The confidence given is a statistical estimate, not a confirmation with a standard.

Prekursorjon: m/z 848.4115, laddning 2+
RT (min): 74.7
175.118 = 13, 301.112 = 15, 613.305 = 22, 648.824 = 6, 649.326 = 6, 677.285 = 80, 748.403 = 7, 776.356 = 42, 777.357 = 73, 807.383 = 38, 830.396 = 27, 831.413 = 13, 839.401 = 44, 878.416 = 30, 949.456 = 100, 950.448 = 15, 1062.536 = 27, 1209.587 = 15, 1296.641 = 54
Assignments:
175.12,y1
613.31,y5
807.38,y7
878.42,y8
949.46,y9
1062.54,y10
1296.64,y12
648.82,y12 2+
301.11,b3
839.40,prec-H2O 2+
649.33,y12 2+ 13C
Proposed peptide: ENGVSFIAAGHHATER
Match confidence: very strong
PTMs: none; Calculated monoisotopic mass: 1694.8125 Da; Error: -2.4 ppm; Bond coverage: 8 of 15; Precursor neutral mass: 1694.808 Da

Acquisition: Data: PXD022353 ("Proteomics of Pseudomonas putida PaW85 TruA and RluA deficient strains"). Species: Pseudomonas putida KT2440. Digestion enzyme: trypsin. Instrument for these spectra: LTQ Orbitrap XL.